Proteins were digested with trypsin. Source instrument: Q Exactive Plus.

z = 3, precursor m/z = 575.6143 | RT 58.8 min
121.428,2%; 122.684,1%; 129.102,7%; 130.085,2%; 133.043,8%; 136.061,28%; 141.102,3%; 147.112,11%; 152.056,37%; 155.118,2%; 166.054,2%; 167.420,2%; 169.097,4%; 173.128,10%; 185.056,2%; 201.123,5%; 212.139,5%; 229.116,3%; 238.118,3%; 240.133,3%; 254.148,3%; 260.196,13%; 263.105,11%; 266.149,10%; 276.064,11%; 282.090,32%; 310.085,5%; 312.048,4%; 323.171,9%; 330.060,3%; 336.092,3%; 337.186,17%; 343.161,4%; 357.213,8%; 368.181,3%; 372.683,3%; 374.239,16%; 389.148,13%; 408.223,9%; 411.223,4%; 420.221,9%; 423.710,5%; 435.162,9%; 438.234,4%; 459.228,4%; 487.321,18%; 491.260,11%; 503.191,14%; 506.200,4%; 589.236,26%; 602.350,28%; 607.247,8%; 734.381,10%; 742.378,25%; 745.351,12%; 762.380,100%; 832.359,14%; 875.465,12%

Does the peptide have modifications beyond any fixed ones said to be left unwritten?
Yes. Modification list: phosphorylation on S3 and carbamidomethylation on C11.

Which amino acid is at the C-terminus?
It is lysine (K).

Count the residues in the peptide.
16 residues.

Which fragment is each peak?
y1-H2O at 129.102 | y1-NH3 at 130.085 | C(cam) immonium at 133.043 | a2 at 141.102 | y1 at 147.112 | b2 at 169.097 | internal TV-CO at 173.128 | internal TV at 201.123 | internal DL at 229.116 | b3-H3PO4 at 238.118 | y2 at 260.196 | internal C[Carbamidomethyl]D at 276.064 | b3 at 336.092 | b4-H3PO4 at 337.186 | internal DLN at 343.161 | y3-NH3 at 357.213 | y6-H2O++ at 372.683 | y3 at 374.239 | internal IC[Carbamidomethyl]D at 389.148 | b5-H3PO4 at 408.223 | b4 at 435.162 | y7++ at 438.234 | y4 at 487.321 | internal C[Carbamidomethyl]DLN at 503.191 | b5 at 506.200 | b6-H2O at 589.236 | y5 at 602.350 | b6 at 607.247 | y6-NH3 at 745.351 | y6 at 762.380 | b9-H2O at 832.359 | y7 at 875.465

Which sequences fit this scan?
#1 APS[Phospho]VATVGSIC[Carbamidomethyl]DLNLK	99%